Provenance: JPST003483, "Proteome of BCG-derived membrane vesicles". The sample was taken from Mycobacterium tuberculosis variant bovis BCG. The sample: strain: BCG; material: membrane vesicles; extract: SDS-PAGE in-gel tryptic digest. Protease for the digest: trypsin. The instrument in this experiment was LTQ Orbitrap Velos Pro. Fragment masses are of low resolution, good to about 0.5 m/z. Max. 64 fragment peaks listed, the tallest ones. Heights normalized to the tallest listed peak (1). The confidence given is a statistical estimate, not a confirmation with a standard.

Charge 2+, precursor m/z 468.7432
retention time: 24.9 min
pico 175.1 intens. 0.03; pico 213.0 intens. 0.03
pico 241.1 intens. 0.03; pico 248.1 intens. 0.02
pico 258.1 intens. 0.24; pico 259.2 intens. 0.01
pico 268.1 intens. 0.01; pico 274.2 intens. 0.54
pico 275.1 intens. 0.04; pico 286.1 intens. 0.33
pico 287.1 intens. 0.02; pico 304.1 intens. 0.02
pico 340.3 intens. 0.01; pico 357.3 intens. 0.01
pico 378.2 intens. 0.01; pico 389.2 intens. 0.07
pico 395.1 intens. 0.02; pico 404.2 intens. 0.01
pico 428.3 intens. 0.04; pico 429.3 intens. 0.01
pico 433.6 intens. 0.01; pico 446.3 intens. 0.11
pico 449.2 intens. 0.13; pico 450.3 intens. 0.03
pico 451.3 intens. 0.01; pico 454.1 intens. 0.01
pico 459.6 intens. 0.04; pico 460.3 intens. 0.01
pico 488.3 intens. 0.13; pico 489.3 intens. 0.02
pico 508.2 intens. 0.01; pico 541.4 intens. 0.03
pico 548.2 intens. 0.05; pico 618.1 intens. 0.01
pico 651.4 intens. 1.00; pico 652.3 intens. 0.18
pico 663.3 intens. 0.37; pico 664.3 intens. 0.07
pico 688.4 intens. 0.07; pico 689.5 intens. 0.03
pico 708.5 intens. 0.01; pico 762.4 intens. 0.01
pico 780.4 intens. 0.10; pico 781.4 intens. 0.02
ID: (+57.02)-VEYVDVR, 90%
PTMs: carbamidomethylation on the N-terminus
Formula: C41H65N11O14
Precursor mass error: +0.6 ppm
Cleavages seen: 6 of 6
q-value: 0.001
Protein: Glutamine synthetase (glnA1, P9WN39)
Species: Mycobacterium tuberculosis
Neutral mass: 935.472 Da
Order not fixed by the main ion series: none
Identified fragments:
m/z 175.1: y1
m/z 258.1: a2
m/z 274.2: y2
m/z 286.1: b2
m/z 389.2: y3
m/z 449.2: b3
m/z 450.3: b3 isotope
m/z 488.3: y4
m/z 489.3: y4 isotope
m/z 548.2: b4
m/z 651.4: y5
m/z 652.3: y5 isotope
m/z 663.3: b5
m/z 664.3: b5 isotope
m/z 780.4: y6
m/z 781.4: y6 isotope